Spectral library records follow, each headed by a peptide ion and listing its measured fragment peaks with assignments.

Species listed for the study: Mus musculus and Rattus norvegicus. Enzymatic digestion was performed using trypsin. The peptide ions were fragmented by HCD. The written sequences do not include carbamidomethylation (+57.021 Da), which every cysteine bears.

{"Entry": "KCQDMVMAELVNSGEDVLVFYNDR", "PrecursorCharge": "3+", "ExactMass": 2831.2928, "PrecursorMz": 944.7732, "mass_to_charge": [102.055, 104.053, 110.071, 120.081, 129.102, 136.076, 173.128, 175.119, 201.087, 201.123, 202.081, 243.134, 302.366, 332.127, 404.188, 503.172, 547.223, 567.251, 602.240, 663.255, 714.317, 762.328, 813.387, 893.365, 926.471, 964.403, 965.392, 1025.533, 1093.442, 1140.571, 1206.526, 1207.537, 1270.617, 1305.605, 1306.599, 1326.632, 1327.636, 1413.660, 1527.713, 1528.708], "i": [9, 9, 11, 12, 15, 13, 8, 34, 10, 13, 13, 11, 12, 11, 18, 11, 12, 43, 10, 12, 100, 28, 56, 18, 53, 18, 12, 21, 46, 23, 20, 21, 10, 10, 16, 17, 20, 12, 15, 23], "label": ["Imm-E", "Imm-M", "", "Imm-F", "", "Imm-Y", "", "y1", "internal AE", "", "internal NS", "internal EL", "", "b5++", "y3", "", "b9++", "y4", "", "b5", "y5", "b6", "y6", "b7", "y7", "b8", "b8 13C", "y8", "b9", "y9", "b10", "b10 13C", "", "b11", "", "y11", "y11 13C", "y12", "y13", "y13 13C"]}
Certainty: confident

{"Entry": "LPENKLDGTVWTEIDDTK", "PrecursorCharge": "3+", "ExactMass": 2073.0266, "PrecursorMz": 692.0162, "mass_to_charge": [101.071, 102.055, 104.053, 110.072, 120.081, 129.102, 130.065, 130.086, 136.075, 147.112, 159.091, 173.128, 175.119, 183.113, 183.149, 201.123, 217.137, 230.113, 248.160, 302.369, 363.186, 463.752, 469.238, 478.212, 504.238, 520.291, 573.333, 591.299, 720.337, 821.388, 849.474, 855.417, 932.480, 950.488, 954.491, 968.497, 1007.464, 1067.568, 1076.569, 1140.562], "i": [16, 13, 13, 25, 40, 48, 29, 14, 39, 35, 100, 27, 26, 13, 16, 18, 44, 14, 59, 12, 17, 15, 13, 31, 12, 16, 17, 35, 29, 88, 15, 12, 14, 12, 13, 20, 72, 21, 26, 38], "label": ["", "Imm-E", "", "", "", "y1-H2O", "", "y1-NH3", "", "y1", "Imm-W", "internal TV-CO", "", "internal TV-H2O", "a2", "internal TV", "", "", "y2", "", "y3", "", "internal PENK", "y4", "y8++", "", "", "y5", "y6", "y7", "", "", "", "b9-H2O", "", "b9", "y8", "b10", "", ""]}
Certainty: confident

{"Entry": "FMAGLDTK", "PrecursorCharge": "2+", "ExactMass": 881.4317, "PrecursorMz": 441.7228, "mass_to_charge": [101.071, 102.055, 104.053, 110.071, 120.081, 127.087, 129.066, 129.102, 130.086, 136.075, 141.066, 143.118, 144.080, 147.113, 158.095, 159.076, 169.132, 171.092, 175.118, 187.071, 187.107, 187.143, 197.128, 201.122, 203.117, 217.081, 229.117, 230.150, 233.165, 248.160, 251.121, 279.115, 288.202, 357.178, 363.187, 452.221, 533.291, 604.328, 665.377, 735.367], "i": [8, 14, 8, 31, 88, 6, 7, 45, 12, 42, 6, 9, 19, 18, 12, 8, 9, 6, 37, 6, 31, 8, 7, 9, 100, 10, 14, 7, 7, 40, 61, 11, 18, 6, 10, 11, 17, 72, 6, 16], "label": ["internal AG-CO", "", "Imm-M", "", "Imm-F", "", "internal AG", "y1-H2O", "y1-NH3", "", "", "", "", "y1", "", "", "", "", "", "", "", "", "", "internal LD-CO", "", "internal DT", "internal LD", "y2-H2O", "", "y2", "a2", "b2", "", "internal AGLD", "y3", "", "y5", "y6", "", "y7"]}
Certainty: confident